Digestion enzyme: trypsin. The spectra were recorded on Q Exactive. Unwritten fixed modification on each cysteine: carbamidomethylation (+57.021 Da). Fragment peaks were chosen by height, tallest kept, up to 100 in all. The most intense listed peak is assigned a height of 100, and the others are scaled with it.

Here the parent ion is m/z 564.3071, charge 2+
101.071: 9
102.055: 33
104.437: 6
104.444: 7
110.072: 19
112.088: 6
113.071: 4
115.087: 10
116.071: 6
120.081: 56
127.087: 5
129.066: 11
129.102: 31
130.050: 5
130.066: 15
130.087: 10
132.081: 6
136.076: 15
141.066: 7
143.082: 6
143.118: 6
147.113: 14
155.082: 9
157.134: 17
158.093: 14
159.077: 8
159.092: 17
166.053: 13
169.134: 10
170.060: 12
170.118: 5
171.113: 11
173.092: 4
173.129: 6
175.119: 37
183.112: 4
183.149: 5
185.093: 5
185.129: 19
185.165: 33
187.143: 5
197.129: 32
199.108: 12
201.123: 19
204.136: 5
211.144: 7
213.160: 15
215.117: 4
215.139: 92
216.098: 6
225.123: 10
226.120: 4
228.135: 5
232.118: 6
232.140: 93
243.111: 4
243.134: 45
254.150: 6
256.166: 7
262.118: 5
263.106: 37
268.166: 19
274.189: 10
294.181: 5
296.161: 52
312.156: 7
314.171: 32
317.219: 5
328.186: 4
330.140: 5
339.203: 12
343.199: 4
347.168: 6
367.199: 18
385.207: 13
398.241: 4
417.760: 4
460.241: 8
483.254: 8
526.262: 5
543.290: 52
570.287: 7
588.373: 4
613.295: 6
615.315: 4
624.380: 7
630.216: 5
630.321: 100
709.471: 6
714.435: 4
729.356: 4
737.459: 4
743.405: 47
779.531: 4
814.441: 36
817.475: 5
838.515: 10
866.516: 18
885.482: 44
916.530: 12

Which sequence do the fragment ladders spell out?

The uncharged mass of the precursor at m/z 564.3071 (2+) is 1126.600 Da.

y ladder as read from the C-terminus, with water plus a proton (19.018) as the base:
y1 175.119: +156.101 = R
y2 232.140: +57.021 = G
y3 347.168: +115.028 = D
y5 543.290: +196.122 = a gap that could be P + V
y6 630.321: +87.031 = S
y7 743.405: +113.084 = L/I
y8 814.441: +71.036 = A
y9 885.482: +71.041 = A
Gap from the last y ion to MH+: 242.12 = a gap that could be E + L/I, or K + N

Stepping through the b ions from the N-terminus, beginning from a proton (1.007):
b2 243.134: +242.127 = a gap that could be E + L/I, or K + N
b3 314.171: +71.037 = A
b4 385.207: +71.036 = A

That gives [242.127 Da]AALS[196.122 Da]DGR; these steps do not settle the rest. L is written for L/I.

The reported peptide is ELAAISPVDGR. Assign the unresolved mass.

EL weighs 242.127, for the gap of 242.127.
PV weighs 196.121, for the gap of 196.122.
The peptide's calculated mass is 1126.598 Da.

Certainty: near certain, 99%
Marked peaks: 630.321 [y6], 232.140 [y2], 215.139 [a2], 296.161 [b3-H2O], 543.290 [y5], 743.405 [y7], 243.134 [b2], 885.482 [y9], 175.119 [y1], 814.441 [y8], 102.055 [a1], 314.171 [b3], 197.129 [int. PV], 185.129 [int. LA], 201.123 [int. IS], 367.199 [b4-H2O], 157.134 [int. LA-CO], 158.093 [y1-NH3], 385.207 [b4], 169.134 [int. PV-CO], 115.087 [int. AA-CO], 225.123 [b2-H2O], 256.166 [int. LAA], 312.156 [int. PVD], 173.129 [int. IS-CO], 112.088 [immonium R-NH3], 613.295 [y6-NH3], 143.082 [int. AA], 347.168 [y3], 526.262 [y5-NH3], 330.140 [y3-NH3], 185.093 [int. SP], 183.112 [int. IS-H2O], 343.199 [int. AAIS]